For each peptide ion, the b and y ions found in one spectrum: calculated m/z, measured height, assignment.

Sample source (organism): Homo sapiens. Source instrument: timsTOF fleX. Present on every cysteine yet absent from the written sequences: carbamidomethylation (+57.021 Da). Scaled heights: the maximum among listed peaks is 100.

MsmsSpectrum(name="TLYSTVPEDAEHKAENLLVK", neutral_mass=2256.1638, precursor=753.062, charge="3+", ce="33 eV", peaks=[(246.18, 79, "y(2)+"), (465.23, 16, "b(4)+"), (566.28, 51, "b(5)+"), (626.36, 54, "y(11)++"), (665.35, 17, "b(6)+"), (748.39, 23, "y(13)++"), (796.92, 100, "y(14)++"), (846.45, 57, "y(15)++"), (896.98, 47, "y(16)++"), (914.57, 23, "y(8)+"), (940.49, 37, "y(17)++"), (1022.02, 85, "y(18)++"), (1251.71, 46, "y(11)+")])

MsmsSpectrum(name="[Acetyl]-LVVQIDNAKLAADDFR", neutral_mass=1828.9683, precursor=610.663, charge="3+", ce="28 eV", peaks=[(322.19, 62, "y(2)+"), (437.21, 55, "y(3)+"), (512.30, 63, "b(9)++"), (552.24, 46, "y(4)+"), (568.84, 46, "b(10)++"), (604.36, 38, "b(11)++"), (623.28, 56, "y(5)+"), (674.85, 64, "y(12)++"), (694.32, 100, "y(6)+"), (807.40, 78, "y(7)+"), (1023.58, 29, "b(9)+"), (1136.67, 49, "b(10)+")])

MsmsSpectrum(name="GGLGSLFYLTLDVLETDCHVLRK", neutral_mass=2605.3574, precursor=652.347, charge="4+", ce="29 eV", peaks=[(303.21, 42, "y(2)+"), (372.19, 16, "b(5)+"), (416.30, 38, "y(3)+"), (514.77, 49, "y(8)++"), (579.29, 76, "y(9)++"), (632.34, 22, "b(7)+"), (635.83, 81, "y(10)++"), (652.43, 26, "y(5)+"), (685.37, 84, "y(11)++"), (742.88, 100, "y(12)++"), (795.40, 16, "b(8)+"), (799.42, 75, "y(13)++"), (812.46, 45, "y(6)+"), (849.95, 48, "y(14)++"), (906.49, 13, "y(15)++"), (908.49, 29, "b(9)+"), (927.48, 61, "y(7)+"), (988.02, 89, "y(16)++"), (1009.54, 38, "b(10)+"), (1028.53, 11, "y(8)+"), (1122.62, 11, "b(11)+"), (1157.57, 14, "y(9)+"), (1237.65, 13, "b(12)+"), (1270.66, 18, "y(10)+"), (1336.71, 31, "b(13)+")])

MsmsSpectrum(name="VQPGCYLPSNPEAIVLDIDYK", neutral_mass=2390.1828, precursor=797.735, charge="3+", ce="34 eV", peaks=[(310.18, 26, "y(2)+"), (425.20, 81, "y(3)+"), (489.78, 46, "y(8)++"), (538.29, 32, "y(4)+"), (542.24, 18, "b(5)+"), (638.35, 100, "y(11)++"), (653.31, 50, "y(5)+"), (705.30, 33, "b(6)+"), (766.40, 75, "y(6)+"), (787.41, 69, "y(14)++"), (818.39, 76, "b(7)+"), (843.95, 37, "y(15)++"), (865.47, 50, "y(7)+"), (915.44, 24, "b(8)+"), (925.48, 26, "y(16)++"), (978.55, 53, "y(8)+"), (1002.47, 28, "b(9)+"), (1049.59, 51, "y(9)+"), (1082.54, 44, "y(19)++"), (1116.51, 11, "b(10)+"), (1275.68, 56, "y(11)+"), (1342.61, 23, "b(12)+"), (1389.73, 10, "y(12)+"), (1413.65, 29, "b(13)+"), (1526.73, 21, "b(14)+")])

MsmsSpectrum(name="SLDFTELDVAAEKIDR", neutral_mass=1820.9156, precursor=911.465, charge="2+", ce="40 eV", peaks=[(201.12, 39, "b(2)+"), (290.15, 7, "y(2)+"), (316.15, 61, "b(3)+"), (403.23, 21, "y(3)+"), (463.22, 41, "b(4)+"), (531.32, 26, "y(4)+"), (564.27, 25, "b(5)+"), (660.37, 23, "y(5)+"), (693.31, 59, "b(6)+"), (731.40, 44, "y(6)+"), (802.44, 100, "y(7)+"), (806.39, 37, "b(7)+"), (901.51, 54, "y(8)+"), (921.42, 48, "b(8)+"), (1016.54, 28, "y(9)+"), (1020.49, 9, "b(9)+"), (1091.53, 16, "b(10)+"), (1129.62, 33, "y(10)+"), (1162.56, 26, "b(11)+"), (1258.66, 22, "y(11)+"), (1291.61, 11, "b(12)+"), (1359.71, 23, "y(12)+"), (1506.78, 15, "y(13)+"), (1621.81, 17, "y(14)+")])

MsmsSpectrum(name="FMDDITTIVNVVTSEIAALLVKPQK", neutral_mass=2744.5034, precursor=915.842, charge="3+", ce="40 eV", peaks=[(279.12, 75, "b(2)+"), (372.22, 24, "y(3)+"), (394.14, 57, "b(3)+"), (500.32, 55, "y(4)+"), (509.17, 46, "b(4)+"), (599.39, 27, "y(5)+"), (622.25, 96, "b(5)+"), (712.47, 50, "y(6)+"), (723.30, 31, "b(6)+"), (748.96, 34, "y(14)++"), (824.35, 30, "b(7)+"), (825.56, 15, "y(7)+"), (855.51, 42, "y(16)++"), (896.59, 20, "y(8)+"), (905.05, 100, "y(17)++"), (937.43, 55, "b(8)+"), (961.59, 65, "y(18)++"), (1012.11, 35, "y(19)++"), (1036.50, 17, "b(9)+"), (1062.64, 85, "y(20)++"), (1080.71, 46, "y(10)+"), (1119.18, 34, "y(21)++"), (1176.69, 33, "y(22)++"), (1209.76, 38, "y(11)+"), (1234.20, 37, "y(23)++"), (1296.79, 47, "y(12)+"), (1300.21, 69, "b(24)++"), (1348.68, 6, "b(12)+"), (1397.84, 33, "y(13)+"), (1496.90, 25, "y(14)+")])

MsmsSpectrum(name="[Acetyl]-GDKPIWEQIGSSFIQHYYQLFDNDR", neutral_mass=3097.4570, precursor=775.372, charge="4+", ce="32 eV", peaks=[(343.16, 18, "b(3)+"), (370.19, 36, "b(6)++"), (404.19, 30, "y(3)+"), (434.71, 28, "b(7)++"), (498.74, 47, "b(8)++"), (519.22, 24, "y(4)+"), (553.30, 13, "b(5)+"), (555.28, 69, "b(9)++"), (583.80, 19, "b(10)++"), (666.28, 19, "y(5)+"), (685.81, 26, "y(10)++"), (739.38, 61, "b(6)+"), (744.36, 41, "b(13)++"), (749.84, 22, "y(11)++"), (779.37, 20, "y(6)+"), (806.38, 32, "y(12)++"), (868.42, 24, "b(7)+"), (879.92, 27, "y(13)++"), (907.43, 33, "y(7)+"), (923.43, 26, "y(14)++"), (933.46, 30, "b(16)++"), (966.95, 13, "y(15)++"), (995.46, 100, "y(16)++"), (996.48, 38, "b(8)+"), (1014.99, 22, "b(17)++"), (1052.00, 33, "y(17)++"), (1109.56, 17, "b(9)+"), (1116.03, 33, "y(18)++"), (1160.56, 26, "b(19)++"), (1166.58, 22, "b(10)+"), (1233.55, 16, "y(9)+"), (1253.62, 23, "b(11)+"), (1370.61, 17, "y(10)+")])

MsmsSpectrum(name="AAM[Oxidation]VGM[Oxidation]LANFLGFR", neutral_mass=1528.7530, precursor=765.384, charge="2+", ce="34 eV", peaks=[(290.12, 100, "b(3)+"), (379.21, 68, "y(3)+"), (446.21, 46, "b(5)+"), (492.29, 50, "y(4)+"), (593.24, 71, "b(6)+"), (639.36, 59, "y(5)+"), (706.33, 87, "b(7)+"), (753.40, 46, "y(6)+"), (777.36, 71, "b(8)+"), (824.44, 68, "y(7)+"), (937.53, 26, "y(8)+"), (1038.47, 13, "b(10)+"), (1084.56, 68, "y(9)+"), (1141.58, 45, "y(10)+"), (1151.56, 90, "b(11)+"), (1240.65, 57, "y(11)+"), (1355.65, 42, "b(13)+")])

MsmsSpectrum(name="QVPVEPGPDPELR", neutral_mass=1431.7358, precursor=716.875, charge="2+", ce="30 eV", peaks=[(424.26, 73, "b(4)+"), (514.30, 92, "y(4)+"), (553.30, 57, "b(5)+"), (726.38, 85, "y(6)+"), (880.45, 91, "y(8)+"), (919.45, 63, "b(9)+"), (1009.49, 100, "y(9)+"), (1205.62, 80, "y(11)+")])

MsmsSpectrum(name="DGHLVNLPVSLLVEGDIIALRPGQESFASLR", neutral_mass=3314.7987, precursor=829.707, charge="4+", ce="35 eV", peaks=[(375.20, 50, "b(7)++"), (423.73, 65, "b(8)++"), (446.27, 27, "y(4)+"), (473.26, 38, "b(9)++"), (516.78, 47, "b(10)++"), (522.27, 29, "b(5)+"), (573.32, 100, "b(11)++"), (593.34, 43, "y(5)+"), (624.33, 34, "y(11)++"), (629.86, 47, "b(12)++"), (636.31, 32, "b(6)+"), (679.40, 80, "b(13)++"), (680.37, 43, "y(6)+"), (680.87, 44, "y(12)++"), (716.39, 33, "y(13)++"), (743.92, 41, "b(14)++"), (749.39, 41, "b(7)+"), (772.93, 58, "y(14)++"), (809.42, 48, "y(7)+"), (829.47, 63, "y(15)++"), (829.94, 52, "b(16)++"), (846.45, 17, "b(8)+"), (886.48, 40, "b(17)++"), (886.99, 30, "y(16)++"), (915.50, 78, "y(17)++"), (937.47, 12, "y(8)+"), (943.03, 56, "b(18)++"), (945.52, 48, "b(9)+"), (980.02, 88, "y(18)++"), (994.50, 57, "y(9)+"), (1029.55, 67, "y(19)++"), (1032.55, 36, "b(10)+"), (1035.09, 39, "b(20)++"), (1086.09, 47, "y(20)++"), (1091.55, 40, "y(10)+"), (1145.63, 49, "b(11)+"), (1186.15, 48, "y(22)++"), (1357.78, 26, "b(13)+")])